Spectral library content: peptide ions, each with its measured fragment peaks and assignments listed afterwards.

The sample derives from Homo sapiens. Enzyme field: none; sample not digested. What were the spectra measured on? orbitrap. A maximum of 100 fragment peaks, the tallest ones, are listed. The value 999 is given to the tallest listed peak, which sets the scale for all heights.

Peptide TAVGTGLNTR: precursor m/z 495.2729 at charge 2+
70.066	39	?
72.082	329	imm V
74.061	76	a1
84.045	19	?
86.097	27	imm L/I
101.072	50	?
129.102	17	int. VG-CO
143.118	36	int. AV-CO
145.097	507	a2
157.097	37	int. VG
159.077	20	int. GT
171.077	11	?
171.112	22	int. AV
173.093	680	b2
173.128	15	?
175.087	76	?
175.120	43	y1
201.123	10	?
216.098	20	int. NT
217.136	30	?
227.139	38	?
254.149	11	b3-H2O
272.161	51	b3
276.166	12	y2
322.179	40	y6-H2O++
373.183	20	y3-NH3
390.211	50	y3
401.212	11	?
503.295	42	y4
545.299	22	?
554.304	34	?
555.309	86	?
560.315	232	y5
573.303	44	?
644.365	23	?
661.363	199	y6
700.373	293	y7-H2O
701.368	22	y7-NH3
718.384	999	y7
731.400	14	?
740.373	11	?
773.418	19	?
799.439	246	y8-H2O
817.452	533	y8
888.497	10	y9
971.516	22	?
Assignment confidence: 0.99